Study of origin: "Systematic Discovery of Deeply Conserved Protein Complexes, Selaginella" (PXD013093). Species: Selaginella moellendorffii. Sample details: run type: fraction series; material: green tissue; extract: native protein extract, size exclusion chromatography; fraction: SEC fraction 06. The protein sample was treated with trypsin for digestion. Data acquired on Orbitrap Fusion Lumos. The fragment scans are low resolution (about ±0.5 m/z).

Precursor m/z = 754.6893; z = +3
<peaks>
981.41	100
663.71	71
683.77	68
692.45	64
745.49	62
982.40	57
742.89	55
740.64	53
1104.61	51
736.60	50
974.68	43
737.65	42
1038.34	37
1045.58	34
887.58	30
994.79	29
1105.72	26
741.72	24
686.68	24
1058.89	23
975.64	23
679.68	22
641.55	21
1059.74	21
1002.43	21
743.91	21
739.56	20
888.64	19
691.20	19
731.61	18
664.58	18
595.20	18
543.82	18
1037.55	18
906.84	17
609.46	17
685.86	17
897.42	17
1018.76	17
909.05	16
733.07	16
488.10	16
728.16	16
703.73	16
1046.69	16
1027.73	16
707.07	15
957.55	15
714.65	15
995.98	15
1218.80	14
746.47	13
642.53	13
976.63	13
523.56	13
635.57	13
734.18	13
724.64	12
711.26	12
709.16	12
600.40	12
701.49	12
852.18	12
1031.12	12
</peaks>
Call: SGYDHSYFFIASFVEDHIK
Chance of being right: 99%
Mods: none | Mass error: +1.4 ppm | Cleavages seen: 10 of 18 | Residues whose order the peaks leave open: S1-H5, S6-F8, E15-H17
Peak identities: 488.10 -> y8²⁺, 523.56 -> y9²⁺, 609.46 -> b10²⁺, 641.55 -> y5, 740.64 -> y6, 741.72 -> y6 M+1, 852.18 -> y14²⁺, 887.58 -> y7, 888.64 -> y7 M+1, 957.55 -> b8, 974.68 -> y8, 975.64 -> y8 M+1, 1002.43 -> b17²⁺, 1045.58 -> y9, 1046.69 -> y9 M+1, 1058.89 -> b18²⁺, 1104.61 -> b9, 1105.72 -> b9 M+1